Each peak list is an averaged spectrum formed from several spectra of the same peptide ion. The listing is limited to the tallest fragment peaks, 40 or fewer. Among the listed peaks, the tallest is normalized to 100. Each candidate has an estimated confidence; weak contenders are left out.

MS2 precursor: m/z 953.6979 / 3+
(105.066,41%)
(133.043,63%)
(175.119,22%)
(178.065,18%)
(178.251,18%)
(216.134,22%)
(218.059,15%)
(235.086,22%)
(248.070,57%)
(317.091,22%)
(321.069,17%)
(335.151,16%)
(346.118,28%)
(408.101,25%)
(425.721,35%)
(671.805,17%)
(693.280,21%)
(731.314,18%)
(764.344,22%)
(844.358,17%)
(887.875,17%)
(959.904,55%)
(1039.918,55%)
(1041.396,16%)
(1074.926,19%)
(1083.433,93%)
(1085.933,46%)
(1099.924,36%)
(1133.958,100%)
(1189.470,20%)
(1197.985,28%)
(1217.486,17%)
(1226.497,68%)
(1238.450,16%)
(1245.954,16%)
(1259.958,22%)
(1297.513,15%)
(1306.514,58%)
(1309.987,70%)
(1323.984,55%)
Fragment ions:
Imm-C(cam): 133.04
y(1): 175.12
int C[Carbamidomethyl]G: 218.06
b(2): 248.07
int C[Carbamidomethyl]C[Carbamidomethyl]: 321.07
int C[Carbamidomethyl]GQ: 346.12
b(3): 408.10
y(6)²⁺: 425.72
y(11)²⁺: 671.81
y(13)²⁺: 764.34
y(14)²⁺: 844.36
y(15)²⁺: 887.88
y(17)²⁺: 959.90
y(18)²⁺: 1039.92
y(19)-NH3²⁺: 1074.93
y(19)²⁺: 1083.43
y(20)²⁺: 1133.96
y(21)-NH3²⁺: 1189.47
y(21)²⁺: 1197.99
y(22)-H2O²⁺: 1217.49
y(22)²⁺: 1226.50
y(23)-H2O²⁺: 1297.51
y(23)²⁺: 1306.51
Call: SC[Carbamidomethyl]C[Carbamidomethyl]GQTSC[Carbamidomethyl]GSSC[Carbamidomethyl]GQSSSC[Carbamidomethyl]APVYC[Carbamidomethyl]RR
Confidence: confident
Modified residues: carbamidomethylation on C2, carbamidomethylation on C3, carbamidomethylation on C8, carbamidomethylation on C12, carbamidomethylation on C18 and carbamidomethylation on C23
Chemical formula: C105H171N39O43S6
Share of listed intensity explained: 64%
Backbone bonds with an ion: 13 of 24

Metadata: Derived from Homo sapiens. Fragmentation: HCD.